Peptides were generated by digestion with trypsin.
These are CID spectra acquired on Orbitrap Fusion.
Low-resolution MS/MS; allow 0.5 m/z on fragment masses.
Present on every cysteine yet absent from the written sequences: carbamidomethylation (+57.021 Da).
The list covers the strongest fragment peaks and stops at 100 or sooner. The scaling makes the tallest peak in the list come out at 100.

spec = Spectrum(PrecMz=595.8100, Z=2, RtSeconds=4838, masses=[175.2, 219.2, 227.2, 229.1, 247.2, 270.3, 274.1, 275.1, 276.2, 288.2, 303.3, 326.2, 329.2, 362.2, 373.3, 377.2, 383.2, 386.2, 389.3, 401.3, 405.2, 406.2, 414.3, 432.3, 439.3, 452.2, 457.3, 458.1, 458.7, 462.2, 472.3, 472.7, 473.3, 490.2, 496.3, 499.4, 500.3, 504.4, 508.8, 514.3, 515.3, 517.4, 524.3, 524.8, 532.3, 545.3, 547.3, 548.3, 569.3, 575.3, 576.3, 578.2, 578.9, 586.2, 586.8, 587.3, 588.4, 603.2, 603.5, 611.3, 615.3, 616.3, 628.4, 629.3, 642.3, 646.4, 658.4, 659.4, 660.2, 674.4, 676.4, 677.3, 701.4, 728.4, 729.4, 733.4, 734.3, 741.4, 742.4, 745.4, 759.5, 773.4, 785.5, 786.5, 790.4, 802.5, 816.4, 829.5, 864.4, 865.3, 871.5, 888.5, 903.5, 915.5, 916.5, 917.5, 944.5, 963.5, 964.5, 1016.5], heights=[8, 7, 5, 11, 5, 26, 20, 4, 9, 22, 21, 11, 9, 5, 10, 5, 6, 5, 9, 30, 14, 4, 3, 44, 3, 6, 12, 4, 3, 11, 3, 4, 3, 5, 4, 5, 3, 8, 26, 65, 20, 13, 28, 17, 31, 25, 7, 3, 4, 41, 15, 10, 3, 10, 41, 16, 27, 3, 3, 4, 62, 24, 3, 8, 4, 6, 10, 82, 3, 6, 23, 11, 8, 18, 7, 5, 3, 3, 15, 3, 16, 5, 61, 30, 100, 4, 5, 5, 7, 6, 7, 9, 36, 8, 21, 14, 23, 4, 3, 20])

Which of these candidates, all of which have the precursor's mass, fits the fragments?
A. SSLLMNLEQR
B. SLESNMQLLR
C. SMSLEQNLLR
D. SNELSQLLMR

A
Matches (b and y ions) = 16 for A, 7 for B, 11 for C and 5 for D.

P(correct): 0.99
Labelled peaks: 175.2 (y1 or b2); 270.3 (b3-H2O); 288.2 (b3); 303.3 (y2); 373.3 (a4); 383.2 (b4-H2O); 401.3 (b4); 414.3 (y3-H2O); 432.3 (y3); 504.4 (a5); 508.8 (y8++); 514.3 (b5-H2O); 515.3 (b5-H2O isotope); 532.3 (b5); 545.3 (y4); 586.8 (p-H2O++); 628.4 (b6-H2O); 629.3 (b6-NH3); 646.4 (b6); 659.4 (y5); 660.2 (y5 isotope); 741.4 (b7-H2O); 742.4 (b7-NH3); 759.5 (b7); 773.4 (y6-NH3); 790.4 (y6); 871.5 (b8-NH3); 888.5 (b8); 903.5 (y7); 1016.5 (y8 or b9)